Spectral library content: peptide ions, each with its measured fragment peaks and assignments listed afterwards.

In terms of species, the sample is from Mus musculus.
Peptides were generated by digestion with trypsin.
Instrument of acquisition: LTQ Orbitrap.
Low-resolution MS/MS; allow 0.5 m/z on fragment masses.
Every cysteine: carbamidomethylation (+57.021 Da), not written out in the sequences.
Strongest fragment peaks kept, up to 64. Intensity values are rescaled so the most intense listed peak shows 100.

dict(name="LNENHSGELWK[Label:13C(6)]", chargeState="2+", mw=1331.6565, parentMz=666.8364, mass_to_charge=[228.2, 321.4, 339.3, 452.3, 488.7, 535.5, 536.8, 543.5, 544.4, 553.2, 559.8, 563.5, 565.3, 573.0, 573.8, 578.4, 580.0, 581.0, 590.1, 593.3, 601.5, 606.8, 608.3, 609.5, 610.4, 615.2, 616.0, 631.5, 636.0, 638.4, 639.6, 640.6, 648.4, 649.4, 657.0, 657.6, 658.4, 695.3, 724.9, 725.5, 733.3, 734.8, 819.5, 846.4, 862.4, 863.5, 864.4, 881.4, 919.5, 947.4, 959.4, 960.4, 975.4, 976.4, 977.4, 994.4, 1072.6, 1087.5, 1104.5, 1105.6, 1163.4, 1180.5, 1198.6, 1230.6], I=[4, 4, 15, 20, 9, 12, 9, 9, 40, 17, 4, 4, 4, 4, 4, 10, 9, 5, 5, 5, 13, 10, 16, 9, 27, 13, 18, 5, 7, 13, 5, 6, 46, 51, 22, 100, 73, 4, 14, 27, 8, 4, 9, 4, 22, 6, 8, 25, 5, 8, 5, 4, 6, 26, 8, 35, 4, 6, 4, 11, 9, 34, 5, 4], assignment=["b2", "", "y2", "y3", "y8²⁺ or b9-H2O²⁺", "", "", "", "y9-H2O²⁺", "y9²⁺", "", "", "", "", "", "", "", "", "", "", "y10-H2O²⁺", "", "b5", "", "y10²⁺", "", "", "", "", "y5", "", "", "", "", "", "precursor-H2O²⁺", "", "b6", "", "y6", "", "", "", "", "y7", "", "b8-NH3", "b8", "", "", "y8-NH3", "y8-NH3 M+1", "", "y8 or b9-H2O", "", "b9", "", "y9-H2O", "", "y9", "b10-NH3", "b10", "", ""])
Match confidence: high

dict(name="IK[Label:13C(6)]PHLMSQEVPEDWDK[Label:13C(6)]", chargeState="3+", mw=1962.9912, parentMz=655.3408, mass_to_charge=[248.3, 251.2, 397.3, 398.1, 398.8, 447.7, 454.2, 471.4, 482.3, 519.9, 527.1, 528.1, 528.7, 535.8, 542.7, 562.8, 567.4, 569.0, 571.1, 571.9, 576.2, 576.9, 584.6, 585.3, 586.6, 595.3, 612.4, 633.9, 642.6, 643.4, 645.3, 646.0, 698.2, 706.4, 726.4, 755.9, 777.3, 793.3, 794.5, 795.2, 796.3, 823.3, 843.3, 848.9, 850.1, 858.9, 859.9, 893.8, 894.4, 895.2, 906.6, 922.2, 923.4, 936.3, 958.4, 970.3, 1023.3, 1035.3, 1056.3, 1057.4, 1070.3, 1084.3, 1169.4, 1170.5], I=[3, 2, 3, 19, 3, 4, 4, 4, 2, 3, 5, 2, 3, 22, 4, 11, 2, 4, 14, 7, 7, 5, 11, 96, 2, 2, 3, 2, 5, 4, 7, 4, 4, 2, 3, 5, 2, 3, 14, 100, 16, 3, 2, 3, 7, 70, 2, 2, 8, 2, 3, 10, 3, 2, 2, 2, 4, 5, 4, 7, 4, 5, 9, 4], assignment=["", "", "", "y6²⁺ or b7-H2O²⁺", "", "", "y3", "b8²⁺", "", "", "", "", "", "b9²⁺", "", "", "", "y4", "", "", "", "", "", "b10²⁺", "", "b5", "", "", "", "", "", "", "", "", "b6", "b13²⁺", "y6-H2O", "", "", "y6", "y6 M+1", "", "", "b14²⁺", "", "y14²⁺", "", "", "y7", "y7 M+1", "b15²⁺", "", "", "", "", "", "y8", "", "", "", "", "", "b10", "b10 M+1"])
Match confidence: high

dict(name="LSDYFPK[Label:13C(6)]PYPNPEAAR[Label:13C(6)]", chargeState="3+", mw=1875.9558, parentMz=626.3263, mass_to_charge=[232.3, 251.2, 268.1, 275.2, 311.2, 339.2, 367.3, 380.8, 390.2, 440.4, 451.2, 461.3, 479.3, 492.3, 510.9, 512.4, 513.2, 549.3, 554.4, 569.4, 576.7, 577.9, 580.3, 583.3, 588.9, 590.0, 598.3, 599.3, 603.5, 604.5, 608.3, 609.2, 614.4, 616.0, 617.2, 617.9, 656.7, 665.0, 674.5, 699.9, 700.6, 714.4, 737.5, 760.5, 781.5, 811.5, 812.5, 837.6, 839.1, 851.6, 882.7, 884.5, 885.6, 887.3, 925.6, 976.4, 983.6, 984.7, 1000.7, 1020.6, 1021.6, 1023.6, 1024.6, 1117.5], I=[9, 4, 5, 9, 5, 14, 14, 22, 6, 5, 11, 4, 9, 6, 13, 5, 5, 34, 9, 7, 16, 19, 9, 6, 6, 7, 9, 5, 8, 6, 45, 7, 9, 6, 47, 18, 5, 7, 4, 58, 9, 4, 9, 20, 36, 17, 8, 5, 100, 14, 20, 83, 30, 14, 6, 5, 11, 5, 6, 66, 19, 8, 14, 19], assignment=["", "", "", "y5²⁺", "", "", "", "y7²⁺", "", "", "a4", "", "b4", "", "y9²⁺", "", "", "y5", "", "", "", "y10²⁺", "", "", "", "", "a5", "", "", "", "b10²⁺ or b5-H2O", "", "", "", "", "", "", "b11²⁺", "", "y12²⁺", "", "", "", "y7", "y13²⁺", "", "", "", "y14²⁺", "", "y15²⁺", "", "", "", "", "", "", "", "", "y9", "y9 M+1", "", "", "b9"])
Match confidence: high

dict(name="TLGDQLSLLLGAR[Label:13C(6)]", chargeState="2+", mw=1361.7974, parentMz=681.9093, mass_to_charge=[252.2, 309.3, 387.1, 389.5, 401.6, 421.8, 422.4, 423.3, 497.1, 515.3, 519.7, 535.4, 538.3, 542.9, 551.4, 561.2, 565.7, 566.4, 574.8, 575.6, 581.4, 609.3, 610.3, 628.3, 636.7, 648.3, 650.8, 653.0, 657.7, 660.2, 661.8, 663.0, 663.8, 664.4, 669.8, 671.3, 672.6, 673.4, 735.5, 736.5, 753.7, 777.2, 781.2, 792.4, 811.1, 817.6, 827.9, 848.5, 849.6, 922.7, 923.4, 924.7, 934.1, 976.6, 990.2, 1019.3, 1036.3, 1037.5, 1054.5, 1055.4, 1148.6, 1149.5, 1164.3, 1182.4], I=[11, 51, 9, 10, 9, 12, 54, 9, 17, 12, 13, 56, 11, 9, 13, 10, 14, 14, 12, 10, 11, 21, 29, 33, 9, 41, 12, 15, 9, 17, 20, 58, 16, 55, 13, 52, 53, 15, 95, 37, 14, 16, 9, 12, 21, 11, 11, 41, 22, 9, 22, 9, 9, 12, 10, 12, 32, 17, 10, 10, 100, 38, 11, 10], assignment=["y2", "y3", "b4", "", "", "", "y4", "y4 M+1", "b5-H2O", "b5", "", "y5", "", "", "", "", "", "", "y11²⁺", "", "", "", "b6-H2O", "b6", "", "y6", "", "", "", "", "", "", "", "", "", "", "precursor-H2O²⁺", "", "y7", "y7 M+1", "", "", "", "", "", "", "", "y8", "y8 M+1", "", "", "", "", "y9", "", "", "", "", "b10", "", "y11", "y11 M+1", "", ""])
Match confidence: high

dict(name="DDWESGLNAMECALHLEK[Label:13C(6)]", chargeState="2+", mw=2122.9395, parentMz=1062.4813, mass_to_charge=[395.4, 531.4, 532.3, 546.1, 581.3, 645.5, 671.9, 716.4, 744.5, 746.3, 780.9, 785.1, 789.6, 790.2, 803.2, 804.2, 854.2, 855.1, 859.3, 876.4, 877.3, 903.9, 917.3, 929.8, 938.2, 939.0, 947.6, 971.5, 987.1, 988.3, 989.1, 996.5, 1004.9, 1005.6, 1006.5, 1019.6, 1026.9, 1036.5, 1044.5, 1045.1, 1045.8, 1084.4, 1136.4, 1137.4, 1181.1, 1207.5, 1208.4, 1304.6, 1305.8, 1321.5, 1322.6, 1434.8, 1491.7, 1492.7, 1561.9, 1575.6, 1578.6, 1579.6, 1592.4, 1593.6, 1729.5, 1730.7, 1843.5, 1971.7], I=[8, 5, 17, 6, 4, 6, 7, 6, 5, 8, 8, 7, 8, 23, 7, 7, 9, 11, 5, 30, 11, 4, 5, 6, 10, 17, 80, 7, 15, 19, 6, 12, 28, 57, 11, 8, 7, 5, 100, 19, 9, 5, 37, 15, 6, 28, 15, 10, 5, 61, 30, 9, 26, 16, 5, 9, 21, 12, 5, 7, 8, 9, 8, 8], assignment=["", "", "y4", "b4", "", "", "", "y6", "", "y13²⁺", "y14-H2O²⁺", "b7-H2O", "", "y14²⁺", "b7", "", "y15²⁺", "", "y7-NH3", "y7", "y7 M+1", "", "b8", "", "", "", "y16²⁺", "", "", "b9", "b9 M+1", "", "y17²⁺", "y8", "y8 M+1", "", "", "", "", "", "", "", "y9", "y9 M+1", "", "y10", "y10 M+1", "y11-NH3", "y11-NH3 M+1", "y11", "y11 M+1", "y12", "y13", "y13 M+1", "", "b14-NH3", "y14", "y14 M+1", "b14", "", "b15", "", "", "b17"])
Match confidence: high

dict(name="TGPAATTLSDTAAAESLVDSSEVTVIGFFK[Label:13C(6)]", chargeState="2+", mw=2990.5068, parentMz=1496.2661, mass_to_charge=[500.1, 504.4, 617.4, 678.0, 716.4, 746.2, 796.3, 817.6, 916.0, 916.7, 917.3, 1045.5, 1051.5, 1069.5, 1116.6, 1122.4, 1128.3, 1132.5, 1140.6, 1158.3, 1179.0, 1193.3, 1211.6, 1214.8, 1218.9, 1219.7, 1229.5, 1332.2, 1333.8, 1334.6, 1335.9, 1340.6, 1342.9, 1358.4, 1359.8, 1407.9, 1430.7, 1432.1, 1433.7, 1445.5, 1452.7, 1453.8, 1465.3, 1469.5, 1477.7, 1478.4, 1540.6, 1546.6, 1558.6, 1621.7, 1632.8, 1634.0, 1639.5, 1657.9, 1660.7, 1754.8, 1762.8, 1763.9, 1772.9, 1833.7, 1900.8, 1902.9, 1904.8, 1975.9], I=[13, 18, 57, 16, 15, 11, 15, 50, 10, 12, 11, 37, 12, 17, 14, 18, 14, 11, 30, 39, 16, 12, 43, 11, 23, 48, 26, 11, 13, 100, 12, 43, 13, 34, 11, 12, 12, 16, 75, 11, 80, 83, 17, 13, 13, 67, 20, 28, 29, 12, 18, 70, 31, 34, 11, 10, 61, 12, 40, 81, 11, 10, 51, 44], assignment=["", "y4", "y5", "", "y6", "", "", "y7 or y15²⁺", "", "y8", "y17²⁺", "y9", "", "b12-H2O", "", "", "", "y10", "", "b13", "", "", "b14-H2O", "", "", "y11", "b14", "", "", "y12", "", "b15-H2O", "", "b15", "y27-H2O²⁺", "", "", "", "y13", "b16", "", "", "", "", "", "", "b17-H2O", "y14", "b17", "", "", "y15", "", "b18", "", "b19-H2O", "y16", "y16 M+1", "b19", "y17", "", "", "y18", "y19"])
Match confidence: high